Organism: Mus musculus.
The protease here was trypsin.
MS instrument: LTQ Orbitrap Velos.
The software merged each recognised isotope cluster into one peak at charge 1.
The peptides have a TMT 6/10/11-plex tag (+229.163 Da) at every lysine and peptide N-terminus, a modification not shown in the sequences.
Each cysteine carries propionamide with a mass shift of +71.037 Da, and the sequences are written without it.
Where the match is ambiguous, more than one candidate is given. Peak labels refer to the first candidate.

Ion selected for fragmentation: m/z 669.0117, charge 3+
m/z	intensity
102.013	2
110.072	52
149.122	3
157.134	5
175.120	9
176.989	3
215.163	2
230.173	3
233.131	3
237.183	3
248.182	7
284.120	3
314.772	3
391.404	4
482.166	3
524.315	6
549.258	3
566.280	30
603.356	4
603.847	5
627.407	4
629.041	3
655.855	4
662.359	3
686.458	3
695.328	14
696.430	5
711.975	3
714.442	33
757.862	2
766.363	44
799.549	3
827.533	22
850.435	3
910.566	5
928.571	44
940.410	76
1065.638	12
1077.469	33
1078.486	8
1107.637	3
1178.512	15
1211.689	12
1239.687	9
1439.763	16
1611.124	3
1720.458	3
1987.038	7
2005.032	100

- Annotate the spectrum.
  y1+ = 175.120; y4+ = 566.280; y5+ = 695.328; y6+ = 766.363; y7+ = 940.410; y8+ = 1077.469; y9+ = 1178.512; b4+ = 627.407; b5+ = 714.442; b6+ = 827.533; b7+ = 928.571; b8+ = 1065.638; b9+ = 1239.687; b10++ = 655.855; b11+ = 1439.763; b13++ = 850.435; y4-NH3+ = 549.258; b5-H2O+ = 696.430; b7-H2O+ = 910.566; b8-H2O++ = 524.315; a9+ = 1211.689; precursor+ = 2005.032; immonium H = 110.072; intact tag = 230.173

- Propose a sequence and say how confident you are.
  VLQGSITHCAEPYMR (very strong)

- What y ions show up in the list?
  y1, y4, y5, y6, y7, y8 and y9.

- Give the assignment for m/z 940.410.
  The peak at m/z 940.410 comes from y7+, that is, the last 7 residues (CAEPYMR), charge 1+.